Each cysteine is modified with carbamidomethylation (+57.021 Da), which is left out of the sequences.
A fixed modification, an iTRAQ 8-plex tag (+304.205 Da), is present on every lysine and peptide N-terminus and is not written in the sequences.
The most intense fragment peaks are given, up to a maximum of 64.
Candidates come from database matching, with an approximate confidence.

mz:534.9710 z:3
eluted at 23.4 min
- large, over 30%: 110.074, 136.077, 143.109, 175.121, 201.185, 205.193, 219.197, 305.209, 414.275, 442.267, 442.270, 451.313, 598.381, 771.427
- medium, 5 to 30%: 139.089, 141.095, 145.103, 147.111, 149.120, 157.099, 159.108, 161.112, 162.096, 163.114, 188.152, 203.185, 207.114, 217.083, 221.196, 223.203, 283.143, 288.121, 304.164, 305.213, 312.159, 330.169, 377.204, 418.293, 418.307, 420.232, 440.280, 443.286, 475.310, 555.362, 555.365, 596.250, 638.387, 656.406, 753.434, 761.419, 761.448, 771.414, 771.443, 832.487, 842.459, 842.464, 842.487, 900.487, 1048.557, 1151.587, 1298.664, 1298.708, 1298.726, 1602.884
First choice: HLTDAYFK
Match probability: 99%
Runners-up: -
PTMs: only the fixed ones
Theoretical neutral mass: 1601.9027 Da
Explained intensity: 29%
Bonds covered: 7 of 7
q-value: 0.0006
Protein match: 60S ribosomal protein L6 (A0ABI7Y2M1)
Species: Felis catus
Observed mass: 1601.891 Da
Assignments:
136.077: imm(Y)
305.213: tag ion
414.275: a1
442.270: b1
451.313: y1
555.362: b2
598.381: y2
638.387: b3-18
656.406: b3
761.448: y3
771.427: b4
832.487: y4
842.464: b5
1048.557: y6

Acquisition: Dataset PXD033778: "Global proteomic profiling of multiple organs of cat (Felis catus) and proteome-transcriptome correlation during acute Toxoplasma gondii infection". The origin of the sample is Felis catus. Recorded for this sample: time: 7 days post-infection. Proteins were proteolysed with trypsin. Instrument of acquisition: TripleTOF 5600.